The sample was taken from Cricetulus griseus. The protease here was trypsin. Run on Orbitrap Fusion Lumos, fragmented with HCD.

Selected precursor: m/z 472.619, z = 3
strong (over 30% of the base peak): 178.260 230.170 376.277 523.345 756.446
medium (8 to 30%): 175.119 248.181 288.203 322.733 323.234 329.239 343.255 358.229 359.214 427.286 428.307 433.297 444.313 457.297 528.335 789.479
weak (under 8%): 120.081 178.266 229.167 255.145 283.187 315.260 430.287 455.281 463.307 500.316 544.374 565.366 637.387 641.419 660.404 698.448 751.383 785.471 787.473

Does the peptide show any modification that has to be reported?
Yes, the peptide carries a TMT 6/10/11-plex tag on the N-terminus and a TMT 6/10/11-plex tag on K8.

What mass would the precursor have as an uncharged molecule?
1414.835 Da [(m/z − 1.00728) × 3].

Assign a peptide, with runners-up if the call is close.
(+229.16)-QVALDHFK(+229.16) (very high, 99%)

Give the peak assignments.
120.08 (imm(F)), 230.17 (intact tag), 358.23 (b1), 376.28 (y1), 457.30 (b2), 523.35 (y2), 528.34 (b3), 641.42 (b4), 660.40 (y3), 756.45 (b5)

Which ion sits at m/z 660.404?
The peak at m/z 660.404 comes from y3, that is, the last 3 residues (HFK), charge 1+.

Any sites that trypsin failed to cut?
No missed cleavages.

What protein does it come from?
Atlastin GTPase 3 (Atl3, A0A8C2QK54), residues 391 to 398 (shared; other genes: 2).

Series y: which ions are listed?
y1, y2 and y3.